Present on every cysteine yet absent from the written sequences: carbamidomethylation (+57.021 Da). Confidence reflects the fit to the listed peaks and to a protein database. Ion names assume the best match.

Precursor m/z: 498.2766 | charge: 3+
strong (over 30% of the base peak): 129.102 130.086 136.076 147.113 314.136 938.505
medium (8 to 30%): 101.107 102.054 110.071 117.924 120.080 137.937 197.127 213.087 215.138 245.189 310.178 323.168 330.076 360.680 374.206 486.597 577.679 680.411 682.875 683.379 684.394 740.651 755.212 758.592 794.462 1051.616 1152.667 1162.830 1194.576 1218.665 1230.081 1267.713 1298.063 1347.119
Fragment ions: a(1) = 101.107, y(1)-H2O = 129.102, y(1)-NH3 = 130.086, imm Y = 136.076, y(1) = 147.113, y(2) = 310.178, PN(deam)T internal = 314.136, b(3)-H2O = 323.168, y(5) = 680.411, y(12)^2 = 682.875, y(12)^2 M+1 = 683.379, y(6) = 794.462, y(8) = 938.505
Top hit: KPN(deam)TLGSNTRLYK, 0.98
Modifications: deamidation on N3; Chemical formula: C65H109N19O21; Theoretical neutral mass: 1491.8045 Da; Precursor mass error: +2.3 ppm; Matched intensity: 56%; Cleavages seen: 6 of 12; Residues whose order the peaks leave open: P2-L5, G6-S7, T9-L11

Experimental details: The sample under study is from Homo sapiens. Digestion protease: trypsin. MS/MS fragmentation: HCD.